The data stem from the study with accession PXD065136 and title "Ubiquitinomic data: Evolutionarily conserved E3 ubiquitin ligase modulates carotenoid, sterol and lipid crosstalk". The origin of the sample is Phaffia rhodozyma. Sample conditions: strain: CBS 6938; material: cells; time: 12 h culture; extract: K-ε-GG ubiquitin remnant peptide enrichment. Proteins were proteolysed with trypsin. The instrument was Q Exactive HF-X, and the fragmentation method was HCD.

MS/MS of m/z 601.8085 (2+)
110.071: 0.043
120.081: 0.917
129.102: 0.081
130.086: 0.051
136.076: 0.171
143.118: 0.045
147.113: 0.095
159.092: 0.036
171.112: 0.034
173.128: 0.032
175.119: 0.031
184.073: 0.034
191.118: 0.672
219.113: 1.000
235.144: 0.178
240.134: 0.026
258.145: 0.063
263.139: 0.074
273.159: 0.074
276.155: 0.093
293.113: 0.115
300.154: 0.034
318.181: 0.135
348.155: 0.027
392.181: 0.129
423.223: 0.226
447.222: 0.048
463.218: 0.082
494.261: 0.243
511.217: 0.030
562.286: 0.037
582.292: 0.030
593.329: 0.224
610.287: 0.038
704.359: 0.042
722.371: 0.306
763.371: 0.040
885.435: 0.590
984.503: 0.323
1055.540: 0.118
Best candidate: FAVYEVAFEK (prob. 0.99)
PTMs: none | Calculated monoisotopic mass: 1201.6019 Da | Matched intensity: 94% | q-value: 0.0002 | Protein: Probable phosphate transport protein mir1 (A0A0F7SRC9)
Interpreted peaks:
120.081 imm F
129.102 y1-H2O
130.086 y1-NH3
136.076 imm Y
143.118 int(AV-CO)
147.113 y1
171.112 int(AV)
191.118 a2
219.113 b2
235.144 int(VY-CO)
258.145 y2-H2O
263.139 int(VY)
276.155 y2
293.113 int(YE)
300.154 int(EVA)
318.181 b3
348.155 int(AFE)
392.181 int(VYE)
423.223 y3
447.222 int(EVAF)
463.218 int(AVYE)
494.261 y4
582.292 a5
593.329 y5
610.287 b5
704.359 y6-H2O
722.371 y6
885.435 y7
984.503 y8
1055.540 y9